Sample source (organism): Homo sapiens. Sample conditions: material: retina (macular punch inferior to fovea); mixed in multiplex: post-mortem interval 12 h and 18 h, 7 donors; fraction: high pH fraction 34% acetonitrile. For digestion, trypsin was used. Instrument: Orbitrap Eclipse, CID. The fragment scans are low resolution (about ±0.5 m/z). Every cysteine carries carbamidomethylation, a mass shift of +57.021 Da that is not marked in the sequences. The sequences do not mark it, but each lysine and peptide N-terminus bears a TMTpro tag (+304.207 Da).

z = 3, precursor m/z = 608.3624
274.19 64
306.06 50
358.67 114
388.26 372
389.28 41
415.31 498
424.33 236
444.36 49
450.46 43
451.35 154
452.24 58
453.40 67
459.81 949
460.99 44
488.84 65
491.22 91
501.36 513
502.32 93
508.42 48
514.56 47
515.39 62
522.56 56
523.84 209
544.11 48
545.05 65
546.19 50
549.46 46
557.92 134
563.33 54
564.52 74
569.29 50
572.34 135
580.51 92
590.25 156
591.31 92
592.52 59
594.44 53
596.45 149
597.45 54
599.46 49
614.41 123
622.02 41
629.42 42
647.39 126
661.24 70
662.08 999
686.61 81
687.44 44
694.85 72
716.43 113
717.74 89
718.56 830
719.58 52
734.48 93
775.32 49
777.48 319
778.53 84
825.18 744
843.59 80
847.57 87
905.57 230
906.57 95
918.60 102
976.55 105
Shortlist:
1) AASISLAQYLINVR	high, 99%
Modifications: only the fixed ones
Elemental formula: C76[13C]7H140N20[15N]2O23
Theoretical neutral mass: 1822.0637 Da
Backbone bonds with an ion: 10 of 13
Neutral mass: 1822.065 Da
Order taken from the database: A1-I4
Peak annotations: 662.08 is b10^2 | 459.81 is b7^2 | 718.56 is b11^2 | 825.18 is b13^2 | 501.36 is y4 | 388.26 is y3 | 777.48 is y6 | 424.33 is b6^2 | 905.57 is y7 | 523.84 is b8^2 | 596.45 is y5-H2O or b9-H2O^2 | 647.39 is b4 | 614.41 is y5 | 716.43 is b5-H2O | 976.55 is y8 | 918.60 is b7 | 906.57 is y7 M+1 | 502.32 is y4 M+1 | 734.48 is b5 | 847.57 is b6 | 778.53 is y6 M+1 | 453.40 is y7^2 | 488.84 is y8^2 | 274.19 is y2 | 629.42 is b4-H2O